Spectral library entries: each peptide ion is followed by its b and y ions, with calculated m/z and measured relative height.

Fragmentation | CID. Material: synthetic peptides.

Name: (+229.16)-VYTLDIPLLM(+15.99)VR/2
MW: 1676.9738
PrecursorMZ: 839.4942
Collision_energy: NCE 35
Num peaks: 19
329.239 14 b1
372.725 2 y6²⁺
492.302 11 b2
534.307 1 y4
593.350 9 b3
593.847 4 y10²⁺
706.434 9 b4
744.444 20 y6
821.461 100 b5
857.528 41 y7
934.545 24 b6
972.555 7 y8
1085.639 4 y9
1144.682 5 b8
1186.686 8 y10
1257.766 4 b9
1349.750 11 y11
1404.801 1 b10
1503.869 1 b11

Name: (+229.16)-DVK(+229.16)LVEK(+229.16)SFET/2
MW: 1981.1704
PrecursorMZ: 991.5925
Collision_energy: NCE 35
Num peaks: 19
345.197 5 b1
444.266 2 b2
571.863 1 b6²⁺
750.492 15 b7²⁺
769.963 4 y9²⁺
794.008 19 b8²⁺
801.523 13 b3
819.498 94 y10²⁺
840.466 18 y5
867.542 16 b9²⁺
914.608 19 b4
932.063 100 b10²⁺
969.509 13 y6
1013.676 10 b5
1068.578 8 y7
1142.719 17 b6
1181.661 8 y8
1538.919 3 y9
1637.988 4 y10

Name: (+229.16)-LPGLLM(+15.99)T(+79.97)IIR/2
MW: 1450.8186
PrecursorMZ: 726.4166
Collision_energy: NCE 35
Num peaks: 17
288.203 10 y2
343.254 100 b1
401.287 41 y3
440.307 1 b2
497.328 7 b3
506.767 15 y8²⁺
555.293 9 y9²⁺
582.301 10 y4
610.413 20 b4
842.421 7 y6
870.532 5 b6
955.505 3 y7
1012.526 33 y8
1051.546 1 b7
1109.579 88 y9
1164.630 1 b8
1277.714 13 b9

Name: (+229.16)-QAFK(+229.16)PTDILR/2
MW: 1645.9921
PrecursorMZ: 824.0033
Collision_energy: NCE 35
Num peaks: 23
288.203 2 y2
357.711 1 y6²⁺
358.229 17 b1
401.287 66 y3
429.266 9 b2
516.314 4 y4
536.340 4 y7²⁺
566.350 1 b6²⁺
576.334 12 b3
609.874 5 y8²⁺
623.863 32 b7²⁺
645.393 15 y9²⁺
680.405 17 b8²⁺
714.414 38 y6
736.948 33 b9²⁺
933.592 40 b4
1071.672 13 y7
1131.693 3 b6
1218.741 18 y8
1246.720 100 b7
1289.778 25 y9
1359.804 5 b8
1472.888 21 b9

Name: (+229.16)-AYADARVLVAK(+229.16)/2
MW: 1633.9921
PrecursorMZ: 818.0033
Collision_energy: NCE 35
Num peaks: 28
301.207 7 b1
376.276 11 y1
447.313 16 y2
457.821 1 y6²⁺
464.271 8 b2
493.340 96 y7²⁺
535.308 4 b3
545.316 1 b8²⁺
546.381 8 y3
550.853 5 y8²⁺
586.372 4 y9²⁺
594.851 9 b9²⁺
630.369 6 b10²⁺
650.335 100 b4
659.465 9 y4
667.903 9 y10²⁺
721.372 3 b5
758.534 11 y5
877.473 7 b6
914.635 4 y6
976.541 4 b7
985.672 100 y7
1089.625 6 b8
1100.699 5 y8
1171.736 6 y9
1188.694 12 b9
1259.731 9 b10
1334.799 9 y10

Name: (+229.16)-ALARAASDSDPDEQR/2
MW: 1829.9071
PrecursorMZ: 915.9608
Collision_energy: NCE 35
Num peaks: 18
303.178 9 y2
414.291 3 b2
432.220 20 y3
493.285 1 b8²⁺
594.315 4 b10²⁺
595.750 1 y11²⁺
641.430 1 b4
642.841 1 b11²⁺
644.300 100 y5
700.354 3 b12²⁺
828.905 3 b14²⁺
846.359 14 y7
870.536 1 b7
985.563 25 b8
1187.622 61 b10
1190.492 11 y11
1399.702 5 b12
1530.714 3 y14